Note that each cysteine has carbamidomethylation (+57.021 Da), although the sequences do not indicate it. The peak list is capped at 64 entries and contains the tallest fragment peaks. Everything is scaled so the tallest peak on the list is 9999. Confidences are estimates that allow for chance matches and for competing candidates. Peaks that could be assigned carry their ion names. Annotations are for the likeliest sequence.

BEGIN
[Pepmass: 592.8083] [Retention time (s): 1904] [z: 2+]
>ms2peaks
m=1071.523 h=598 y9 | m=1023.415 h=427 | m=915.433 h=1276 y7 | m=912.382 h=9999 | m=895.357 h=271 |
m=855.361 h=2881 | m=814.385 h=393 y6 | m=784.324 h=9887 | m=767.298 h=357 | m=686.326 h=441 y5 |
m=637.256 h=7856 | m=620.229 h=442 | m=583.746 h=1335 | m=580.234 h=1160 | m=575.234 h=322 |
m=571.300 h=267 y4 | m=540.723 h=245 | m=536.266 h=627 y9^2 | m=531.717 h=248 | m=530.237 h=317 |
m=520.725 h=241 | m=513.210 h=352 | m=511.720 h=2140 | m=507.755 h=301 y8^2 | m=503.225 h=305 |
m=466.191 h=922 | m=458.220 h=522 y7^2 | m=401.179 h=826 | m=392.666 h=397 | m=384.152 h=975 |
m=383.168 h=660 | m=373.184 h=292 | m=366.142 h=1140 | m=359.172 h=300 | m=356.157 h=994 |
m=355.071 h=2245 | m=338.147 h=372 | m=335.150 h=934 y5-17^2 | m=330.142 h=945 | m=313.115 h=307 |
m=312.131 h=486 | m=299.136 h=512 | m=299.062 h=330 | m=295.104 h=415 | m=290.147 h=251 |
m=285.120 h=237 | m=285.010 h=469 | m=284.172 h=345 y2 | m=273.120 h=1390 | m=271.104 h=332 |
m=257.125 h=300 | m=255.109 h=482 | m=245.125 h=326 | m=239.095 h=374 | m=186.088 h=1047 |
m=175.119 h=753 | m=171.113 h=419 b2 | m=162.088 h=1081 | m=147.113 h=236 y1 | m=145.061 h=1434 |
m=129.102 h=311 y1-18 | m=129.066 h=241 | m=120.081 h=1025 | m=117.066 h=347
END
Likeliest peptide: IGVTQDTWHK, highly likely, 90%
Formula: C53H81N15O16; Theoretical neutral mass: 1183.5986 Da; Precursor mass error: +2.9 ppm; Matched intensity: 10%; Measured neutral mass: 1183.602 Da

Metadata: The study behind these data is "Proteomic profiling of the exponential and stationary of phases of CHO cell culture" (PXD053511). The sample was obtained from Cricetulus griseus. Recorded for this sample: strain: CHO-K1GS (non-antibody producing); material: cell pellet; medium: CD FortiCHO with 4 mM L-glutamine; treatment: cycloheximide before harvest; dose: 100 µg/ml for 5 min; time: 96 h (exponential phase). The sample was digested using trypsin. The instrument in this experiment was Orbitrap Eclipse; ions were fragmented by HCD.